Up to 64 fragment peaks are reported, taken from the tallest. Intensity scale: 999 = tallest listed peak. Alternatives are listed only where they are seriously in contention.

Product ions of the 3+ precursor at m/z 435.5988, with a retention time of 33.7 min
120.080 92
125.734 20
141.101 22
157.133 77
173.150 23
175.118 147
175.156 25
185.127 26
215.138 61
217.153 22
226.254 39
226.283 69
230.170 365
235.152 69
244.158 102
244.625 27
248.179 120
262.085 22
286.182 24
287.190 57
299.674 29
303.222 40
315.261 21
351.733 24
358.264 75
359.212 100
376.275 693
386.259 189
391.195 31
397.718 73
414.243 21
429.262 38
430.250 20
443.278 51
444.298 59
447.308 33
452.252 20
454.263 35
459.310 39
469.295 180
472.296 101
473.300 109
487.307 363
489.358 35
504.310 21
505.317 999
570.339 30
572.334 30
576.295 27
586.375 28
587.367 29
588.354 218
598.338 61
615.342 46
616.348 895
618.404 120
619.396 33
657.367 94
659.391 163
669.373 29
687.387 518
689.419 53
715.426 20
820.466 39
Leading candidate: [TMT6plex]-GVTEAIEK[TMT6plex]
Confidence: very strong
Next best: none found
Mass error: -0.6 ppm
Matched intensity: 71%
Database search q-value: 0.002
Protein's organism: Homo sapiens
Ion assignments: 157.133 (internal AI-CO) | 185.127 (internal AI) | 230.170 (cleaved tag) | 244.158 (y2-H2O(2+)) | 287.190 (b1) | 358.264 (a2) | 376.275 (y1) | 386.259 (b2) | 459.310 (a3) | 469.295 (b3-H2O) | 487.307 (b3) | 505.317 (y2) | 588.354 (a4) | 598.338 (b4-H2O) | 616.348 (b4) | 618.404 (y3) | 659.391 (a5) | 669.373 (b5-H2O) | 687.387 (b5)

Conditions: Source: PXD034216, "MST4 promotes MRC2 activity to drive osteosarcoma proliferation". Organism of origin: Homo sapiens. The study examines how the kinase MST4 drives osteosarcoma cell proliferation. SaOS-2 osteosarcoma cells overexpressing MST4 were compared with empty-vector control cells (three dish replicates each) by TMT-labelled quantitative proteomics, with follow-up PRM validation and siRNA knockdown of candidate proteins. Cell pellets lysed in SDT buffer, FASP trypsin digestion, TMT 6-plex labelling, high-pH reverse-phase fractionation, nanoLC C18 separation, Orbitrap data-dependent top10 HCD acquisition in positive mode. Sample details: strain: SaOS-2; material: osteosarcoma cells; tmt mix: MST4 overexpression and empty vector control, three replicates each. Digestion: trypsin. Tandem mass spectra were obtained on Orbitrap Fusion by means of HCD fragmentation.